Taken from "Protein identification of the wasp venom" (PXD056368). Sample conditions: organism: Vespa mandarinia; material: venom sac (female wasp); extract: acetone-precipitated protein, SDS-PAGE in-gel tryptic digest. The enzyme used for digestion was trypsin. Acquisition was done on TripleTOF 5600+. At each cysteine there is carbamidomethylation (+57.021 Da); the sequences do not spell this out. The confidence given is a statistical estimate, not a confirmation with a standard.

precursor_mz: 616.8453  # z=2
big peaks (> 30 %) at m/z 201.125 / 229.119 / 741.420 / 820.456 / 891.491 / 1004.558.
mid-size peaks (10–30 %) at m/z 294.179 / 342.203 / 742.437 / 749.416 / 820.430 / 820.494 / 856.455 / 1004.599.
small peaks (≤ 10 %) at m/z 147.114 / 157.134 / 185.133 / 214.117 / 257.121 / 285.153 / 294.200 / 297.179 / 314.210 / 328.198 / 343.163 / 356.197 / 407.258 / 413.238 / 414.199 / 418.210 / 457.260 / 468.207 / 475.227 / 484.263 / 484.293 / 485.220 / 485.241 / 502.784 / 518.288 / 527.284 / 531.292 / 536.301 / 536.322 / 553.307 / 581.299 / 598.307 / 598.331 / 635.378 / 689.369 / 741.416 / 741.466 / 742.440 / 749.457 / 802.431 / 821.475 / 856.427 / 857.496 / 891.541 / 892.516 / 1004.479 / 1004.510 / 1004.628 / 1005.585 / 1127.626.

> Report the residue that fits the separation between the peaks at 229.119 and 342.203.
Subtraction gives 113.084, which matches the residue mass of leucine or isoleucine (L/I) (113.084).

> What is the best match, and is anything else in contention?
DLLAANVEIFK
Assignment confidence: almost certain
Competing matches: nothing close

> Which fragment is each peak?
y1 147.114, a2 201.125, internal NV 214.117, b2 229.119, internal AAN 257.121, internal ANV 285.153, y2 294.179, a3 314.210, b3 342.203, internal NVE 343.163, y3 407.258, b4 413.238, internal ANVE 414.199, y9++ 502.784, y4-H2O 518.288, y4 536.301, b6-NH3 581.299, b6 598.331, y5 635.378, y6 749.416, y7-H2O 802.431, y7 820.456, y8 891.491, y9 1004.558